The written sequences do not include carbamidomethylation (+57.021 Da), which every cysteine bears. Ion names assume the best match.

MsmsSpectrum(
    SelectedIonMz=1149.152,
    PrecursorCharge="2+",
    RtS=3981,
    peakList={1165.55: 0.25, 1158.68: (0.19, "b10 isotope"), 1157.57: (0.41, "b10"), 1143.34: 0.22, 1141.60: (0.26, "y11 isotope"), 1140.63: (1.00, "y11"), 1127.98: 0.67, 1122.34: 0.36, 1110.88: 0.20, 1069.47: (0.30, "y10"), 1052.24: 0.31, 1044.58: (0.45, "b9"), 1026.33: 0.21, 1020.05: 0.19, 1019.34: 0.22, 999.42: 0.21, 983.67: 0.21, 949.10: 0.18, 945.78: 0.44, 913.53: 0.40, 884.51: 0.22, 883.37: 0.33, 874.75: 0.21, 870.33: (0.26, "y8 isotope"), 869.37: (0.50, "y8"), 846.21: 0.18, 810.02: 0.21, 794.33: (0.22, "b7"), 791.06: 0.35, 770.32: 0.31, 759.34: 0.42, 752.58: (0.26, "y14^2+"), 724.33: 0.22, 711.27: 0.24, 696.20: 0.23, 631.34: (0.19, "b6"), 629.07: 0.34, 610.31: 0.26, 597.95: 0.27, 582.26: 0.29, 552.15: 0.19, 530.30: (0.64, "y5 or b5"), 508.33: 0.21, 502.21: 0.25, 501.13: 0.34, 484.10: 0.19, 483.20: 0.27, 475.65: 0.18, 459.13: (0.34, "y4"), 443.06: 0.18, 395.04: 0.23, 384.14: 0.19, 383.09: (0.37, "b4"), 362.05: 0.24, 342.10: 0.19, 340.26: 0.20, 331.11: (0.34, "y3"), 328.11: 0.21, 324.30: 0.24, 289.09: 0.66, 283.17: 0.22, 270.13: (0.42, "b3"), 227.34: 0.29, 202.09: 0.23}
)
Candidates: {"GLVLFTYLHLAAEPELAQALK": "99%"}
Mods: none; Explained intensity: 32%; Source protein: Alanine dehydrogenase (ald, Q08352); Taxon: Bacillus subtilis; Neutral mass: 2296.289 Da

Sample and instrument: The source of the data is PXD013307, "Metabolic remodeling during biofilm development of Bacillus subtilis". The specimen is from Bacillus subtilis subsp. subtilis NCIB 3610 = ATCC 6051 = DSM 10. Sample details: strain: NCIB 3610; material: pellicle biofilm cells; time: 32 h. Digest: trypsin. Fragmentation type: HCD. Low-resolution MS/MS; allow 0.5 m/z on fragment masses.